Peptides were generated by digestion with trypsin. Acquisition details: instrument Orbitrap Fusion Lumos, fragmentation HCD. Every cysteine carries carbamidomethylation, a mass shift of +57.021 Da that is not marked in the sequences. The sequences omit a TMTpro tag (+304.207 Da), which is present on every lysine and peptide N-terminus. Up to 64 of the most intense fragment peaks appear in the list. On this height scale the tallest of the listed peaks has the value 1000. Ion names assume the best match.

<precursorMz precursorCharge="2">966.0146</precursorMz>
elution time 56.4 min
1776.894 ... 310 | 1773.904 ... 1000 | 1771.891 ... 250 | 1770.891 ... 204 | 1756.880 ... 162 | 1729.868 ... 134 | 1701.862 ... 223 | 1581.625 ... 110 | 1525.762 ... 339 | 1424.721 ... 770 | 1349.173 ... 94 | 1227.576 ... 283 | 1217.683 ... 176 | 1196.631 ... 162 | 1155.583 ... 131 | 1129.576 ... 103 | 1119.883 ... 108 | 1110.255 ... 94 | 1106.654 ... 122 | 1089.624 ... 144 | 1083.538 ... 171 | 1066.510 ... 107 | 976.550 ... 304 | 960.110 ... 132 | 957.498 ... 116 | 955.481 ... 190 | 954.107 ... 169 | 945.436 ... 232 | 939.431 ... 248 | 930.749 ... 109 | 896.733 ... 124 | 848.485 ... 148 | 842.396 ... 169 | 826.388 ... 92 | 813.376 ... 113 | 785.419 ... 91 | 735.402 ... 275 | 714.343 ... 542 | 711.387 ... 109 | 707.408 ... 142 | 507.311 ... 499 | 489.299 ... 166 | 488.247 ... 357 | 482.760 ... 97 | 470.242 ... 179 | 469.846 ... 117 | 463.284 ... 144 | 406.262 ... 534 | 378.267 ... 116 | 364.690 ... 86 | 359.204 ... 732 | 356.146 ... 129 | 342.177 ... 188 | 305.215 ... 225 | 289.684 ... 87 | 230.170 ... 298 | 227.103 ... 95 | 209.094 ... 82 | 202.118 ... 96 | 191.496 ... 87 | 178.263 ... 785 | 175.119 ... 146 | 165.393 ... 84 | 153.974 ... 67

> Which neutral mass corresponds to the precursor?
From (m/z − 1.00728) × 2 we get 1930.015 Da.

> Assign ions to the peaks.
y1 +R = 175.119, y3 +PS = 359.204, y4 +E = 488.247, y6 +PE = 714.343, y7 +Q = 842.396, y8 +L = 955.481, y9 +Q = 1083.538, y10 +L = 1196.631, y12 +PM = 1424.721, y13 +T = 1525.762, b1 +T = 406.262, b2 +T = 507.311, b4 +PM = 735.402, b5 +L = 848.485, b6 +Q = 976.550, b7 +L = 1089.624, b8 +Q = 1217.683, b13 = 1756.880, y3-NH3 = 342.177, y4-H2O = 470.242, y9-NH3 = 1066.510, b2-H2O = 489.299, a1 = 378.267, a4 = 707.408, precursor-NH3^2 = 957.498, int PE-H2O = 209.094, int PE = 227.103, int PEE = 356.146, int PMLQLQ = 711.387, intact tag = 305.215

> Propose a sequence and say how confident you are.
TTPMLQLQPEEPSR [0.99]